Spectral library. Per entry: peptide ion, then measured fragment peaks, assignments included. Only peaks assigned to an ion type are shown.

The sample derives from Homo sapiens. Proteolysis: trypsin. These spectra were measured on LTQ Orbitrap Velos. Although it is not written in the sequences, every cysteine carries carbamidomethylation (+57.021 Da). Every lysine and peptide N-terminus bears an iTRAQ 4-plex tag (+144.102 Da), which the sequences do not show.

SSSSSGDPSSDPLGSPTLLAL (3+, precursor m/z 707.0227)
132.102, 149 <y(1)>
145.108, 28 <whole tag>
185.129, 68 <y(2)-H2O>
203.139, 210 <y(2)>
232.142, 30 <b(1)>
268.166, 59 <int. PLG>
294.182, 81 <int. PTL-H2O>
312.192, 69 <int. PTL>
319.174, 21 <b(2)>
343.161, 20 <int. GSPT>
355.198, 59 <int. PLGS>
387.151, 191 <int. DPSS>
406.208, 43 <b(3)>
425.276, 38 <int. PTLL>
475.227, 52 <b(4)-H2O>
493.239, 56 <b(4)>
496.313, 26 <int. PTLLA>
553.298, 34 <int. PLGSPT>
562.260, 44 <b(5)-H2O>
580.270, 42 <b(5)>
619.275, 35 <b(6)-H2O>
627.410, 18 <y(6)>
637.292, 72 <b(6)>
734.308, 68 <b(7)-H2O>
752.318, 999 <b(7)>
918.390, 22 <b(9)-H2O>
1138.462, 39 <b(11)>
Match confidence: confident

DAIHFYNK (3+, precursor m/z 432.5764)
110.072, 999 <imm H>
120.082, 867 <imm F>
136.077, 152 <imm Y>
145.110, 221 <whole tag>
257.143, 31 <int. HF-CO>
260.140, 118 <b(1)>
285.140, 28 <int. HF>
291.166, 510 <b(4) 2+>
291.219, 745 <y(1)>
303.180, 24 <a(2)>
331.178, 374 <b(2)>
364.701, 43 <b(5) 2+>
388.234, 91 <y(2)-NH3>
405.263, 302 <y(2)>
416.268, 203 <a(3)>
426.736, 40 <y(5) 2+>
444.264, 760 <b(3)>
551.303, 32 <y(3)-NH3>
553.328, 137 <a(4)>
568.328, 491 <y(3)>
581.324, 242 <b(4)>
715.400, 222 <y(4)>
Match confidence: probable